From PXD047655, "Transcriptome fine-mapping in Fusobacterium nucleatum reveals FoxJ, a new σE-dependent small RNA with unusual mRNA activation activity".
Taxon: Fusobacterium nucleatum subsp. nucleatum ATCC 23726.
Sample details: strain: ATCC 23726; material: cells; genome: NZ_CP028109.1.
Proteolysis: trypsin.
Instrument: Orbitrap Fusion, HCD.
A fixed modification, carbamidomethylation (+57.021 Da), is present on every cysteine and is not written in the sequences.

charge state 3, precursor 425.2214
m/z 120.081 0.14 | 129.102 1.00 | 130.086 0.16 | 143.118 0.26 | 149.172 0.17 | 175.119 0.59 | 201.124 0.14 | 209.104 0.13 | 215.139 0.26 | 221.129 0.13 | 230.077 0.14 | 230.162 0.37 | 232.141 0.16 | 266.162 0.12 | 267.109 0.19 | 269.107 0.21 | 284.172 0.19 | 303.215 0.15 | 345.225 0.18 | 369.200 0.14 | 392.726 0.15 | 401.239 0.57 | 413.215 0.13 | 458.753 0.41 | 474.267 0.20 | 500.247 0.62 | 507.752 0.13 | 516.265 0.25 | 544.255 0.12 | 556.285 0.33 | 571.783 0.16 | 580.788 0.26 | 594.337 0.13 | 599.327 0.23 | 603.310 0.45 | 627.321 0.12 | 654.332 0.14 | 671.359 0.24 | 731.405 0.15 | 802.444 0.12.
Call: IEDDLNDRKR (0.99)
Modified residues: none
Theoretical neutral mass: 1272.6422 Da
Mass error: +0.1 ppm
Bonds covered: 7 of 9
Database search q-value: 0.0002
Source protein: Uncharacterized protein (HMPREF0397_1480, D5RE45)
Position in protein: 271-280
Species: Fusobacterium nucleatum
Annotated peaks: 175.119 y1; 215.139 a2; 230.162 y3 2+; 303.215 y2; 392.726 y6-NH3 2+; 401.239 y6 2+; 458.753 y7 2+; 507.752 y8-NH3 2+; 516.265 y8 2+; 571.783 y9-H2O 2+; 580.788 y9 2+; 671.359 y5-NH3
Likely also present: IKNDAKEELGR, charge 3, m/z 424.90; its peaks: 232.141 y2; 345.225 y3; 474.267 y4; 603.310 y5; 731.405 y6; 802.444 y7